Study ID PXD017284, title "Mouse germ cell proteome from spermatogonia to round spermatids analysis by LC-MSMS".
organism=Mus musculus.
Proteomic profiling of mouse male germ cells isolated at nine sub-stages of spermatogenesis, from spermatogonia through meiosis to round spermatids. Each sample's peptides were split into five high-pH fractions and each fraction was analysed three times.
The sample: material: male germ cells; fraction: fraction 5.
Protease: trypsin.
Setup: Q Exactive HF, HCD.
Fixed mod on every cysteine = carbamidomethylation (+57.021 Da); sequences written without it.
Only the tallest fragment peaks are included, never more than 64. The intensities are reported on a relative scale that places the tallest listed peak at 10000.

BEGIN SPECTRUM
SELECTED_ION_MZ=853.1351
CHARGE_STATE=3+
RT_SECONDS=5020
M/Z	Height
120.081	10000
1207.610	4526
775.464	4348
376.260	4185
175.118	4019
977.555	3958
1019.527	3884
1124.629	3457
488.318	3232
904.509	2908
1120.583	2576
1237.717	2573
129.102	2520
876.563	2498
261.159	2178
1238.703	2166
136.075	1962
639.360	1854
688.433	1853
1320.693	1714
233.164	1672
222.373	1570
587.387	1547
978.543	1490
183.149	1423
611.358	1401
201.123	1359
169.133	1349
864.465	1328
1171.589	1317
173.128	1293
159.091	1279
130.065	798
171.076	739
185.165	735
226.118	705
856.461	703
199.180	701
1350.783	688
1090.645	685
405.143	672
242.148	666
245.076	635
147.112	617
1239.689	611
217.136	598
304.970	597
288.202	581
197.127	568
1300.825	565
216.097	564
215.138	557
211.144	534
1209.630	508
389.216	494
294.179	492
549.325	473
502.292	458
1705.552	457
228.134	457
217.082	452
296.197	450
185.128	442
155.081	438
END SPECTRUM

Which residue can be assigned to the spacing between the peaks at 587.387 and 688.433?
The observed gap, 101.046, agrees with the residue mass of threonine (T), 101.048.

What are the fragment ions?
120.081 is F immonium | 173.128 is int. LS-CO | 175.118 is y1 | 201.123 is int. LS | 217.082 is int. TD | 226.118 is int. PQ | 233.164 is a2 | 242.148 is int. LQ | 245.076 is int. DE | 261.159 is b2 | 288.202 is y2 | 389.216 is b3 | 488.318 is y4 | 587.387 is y5 | 639.360 is b5 | 688.433 is y6 | 775.464 is y7 | 864.465 is b7 | 904.509 is y8 | 977.555 is b8 | 1019.527 is y9 | 1120.583 is y10 | 1124.629 is b9 | 1207.610 is y11 | 1237.717 is b10 | 1320.693 is y12 | 1350.783 is b11

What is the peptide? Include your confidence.
FLQLHPQIFLLSTDESTVSLLR
Confidence: 0.99

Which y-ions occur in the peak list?
y1, y2, y4, y5, y6, y7, y8, y9, y10, y11 and y12.

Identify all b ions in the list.
b2, b3, b5, b7, b8, b9, b10 and b11.